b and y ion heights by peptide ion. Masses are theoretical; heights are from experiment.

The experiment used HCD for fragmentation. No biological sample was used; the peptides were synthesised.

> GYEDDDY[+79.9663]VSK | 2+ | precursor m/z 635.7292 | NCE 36
147.1128 38 y(1)
221.0921 96 b(2)
234.1448 100 y(2)
333.2133 58 y(3)
576.2429 66 y(4)
691.2698 59 y(5)
806.2968 59 y(6)
921.3237 94 y(7)
1050.3663 42 y(8)

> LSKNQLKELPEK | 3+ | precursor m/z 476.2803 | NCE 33
147.1128 100 y(1)
187.1077 4 y(3)++
201.1234 20 b(2)
276.1554 11 y(2)
373.2082 53 y(3)
486.2922 14 y(4)
527.8164 11 b(9)++
549.8113 27 y(9)++
571.3198 9 b(5)
613.8588 55 y(10)++
615.3348 18 y(5)
640.8641 5 b(11)++
657.3748 94 y(11)++
743.4298 14 y(6)
856.5139 14 y(7)
941.5414 11 b(8)
984.5724 5 y(8)
1098.6154 11 y(9)

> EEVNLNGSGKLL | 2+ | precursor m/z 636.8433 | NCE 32
132.1019 15 y(1)
245.1860 21 y(2)
259.0925 100 b(2)
358.1609 14 b(3)
373.2809 13 y(3)
430.3024 16 y(4)
472.2038 13 b(4)
517.3344 10 y(5)
574.3559 42 y(6)
585.2878 8 b(5)
688.3988 68 y(7)
801.4828 29 y(8)
915.5258 45 y(9)
1014.5942 24 y(10)
1028.5007 3 b(10)
1141.5848 3 b(11)

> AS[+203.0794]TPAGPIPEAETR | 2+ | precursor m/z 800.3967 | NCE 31
276.1666 8 y(2)
476.2463 6 y(4)
485.2536 5 y(9)++
569.2986 100 y(11)++
619.8224 21 y(12)++
702.3417 41 y(6)
815.4258 1 y(7)
912.4785 27 y(8)
969.5000 31 y(9)
1040.5371 8 y(10)
1137.5898 32 y(11)

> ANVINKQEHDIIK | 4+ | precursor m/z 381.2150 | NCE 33
147.1128 100 y(1)
186.0873 36 b(2)
187.1441 2 y(3)++
260.1969 44 y(2)
285.1557 5 b(3)
313.1870 9 y(5)++
373.2809 19 y(3)
375.5401 9 y(9)+++
377.7083 2 y(6)++
413.2348 3 y(10)+++
441.7376 2 y(7)++
488.3079 21 y(4)
505.7851 22 y(8)++
562.8066 40 y(9)++
619.3486 19 y(10)++
625.3668 19 y(5)
668.8828 3 y(11)++
754.4094 23 y(6)
882.4680 20 y(7)
1010.5629 9 y(8)

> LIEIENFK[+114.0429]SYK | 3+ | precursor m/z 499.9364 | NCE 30
147.1128 42 y(1)
227.1754 72 b(2)
310.1761 31 y(2)
320.1767 2 y(4)++
356.2180 40 b(3)
393.7109 12 y(5)++
397.2082 100 y(3)
450.7323 7 y(6)++
469.3021 7 b(4)
515.2536 11 y(7)++
571.7957 18 y(8)++
598.3447 4 b(5)
636.3170 11 y(9)++
639.3461 62 y(4)
692.8590 7 y(10)++
786.4145 32 y(5)
859.4560 2 b(7)
900.4574 42 y(6)
1029.5000 55 y(7)
1142.5841 14 y(8)
1271.6266 3 y(9)

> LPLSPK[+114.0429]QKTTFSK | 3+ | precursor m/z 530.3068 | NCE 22
211.1441 21 b(2)
324.2282 6 b(3)
411.2602 6 b(4)
589.8300 33 y(9)++
633.3461 48 y(10)++
689.8881 100 y(11)++
721.9037 6 b(12)++
738.4145 79 y(12)++